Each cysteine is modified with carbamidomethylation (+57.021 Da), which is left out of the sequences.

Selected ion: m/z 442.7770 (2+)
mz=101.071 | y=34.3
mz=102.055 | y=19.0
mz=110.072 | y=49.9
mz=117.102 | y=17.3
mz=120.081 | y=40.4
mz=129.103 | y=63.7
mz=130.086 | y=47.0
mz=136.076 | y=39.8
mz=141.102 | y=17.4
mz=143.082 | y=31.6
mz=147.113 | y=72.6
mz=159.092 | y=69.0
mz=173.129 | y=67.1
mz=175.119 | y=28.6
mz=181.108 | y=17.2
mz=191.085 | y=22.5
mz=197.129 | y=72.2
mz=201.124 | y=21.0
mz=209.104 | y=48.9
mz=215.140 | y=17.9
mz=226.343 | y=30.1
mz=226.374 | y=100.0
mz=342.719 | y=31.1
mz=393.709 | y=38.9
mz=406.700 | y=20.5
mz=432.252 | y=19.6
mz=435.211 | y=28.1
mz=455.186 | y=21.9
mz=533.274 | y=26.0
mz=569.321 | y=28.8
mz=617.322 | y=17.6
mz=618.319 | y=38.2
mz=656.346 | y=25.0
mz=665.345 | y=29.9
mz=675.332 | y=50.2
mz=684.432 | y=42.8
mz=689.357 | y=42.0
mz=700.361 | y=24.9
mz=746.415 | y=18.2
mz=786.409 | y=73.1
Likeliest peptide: TVPLVVEK [favoured, 75%]
Precursor neutral mass: 883.539 Da
Fragment matches:
- 102.055: Imm-E
- 129.103: y(1)-H2O
- 130.086: y(1)-NH3
- 147.113: y(1)
- 173.129: a(2)
- 201.124: b(2)
- 342.719: y(6)++
- 684.432: y(6)

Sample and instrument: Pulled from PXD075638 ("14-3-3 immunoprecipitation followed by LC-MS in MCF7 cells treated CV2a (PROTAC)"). Sample species: Homo sapiens. Sample details: strain: MCF7; material: cells; extract: pan-14-3-3 immunoprecipitation. Peptides were generated by digestion with trypsin. The instrument was Orbitrap Exploris 480, and the fragmentation method was HCD.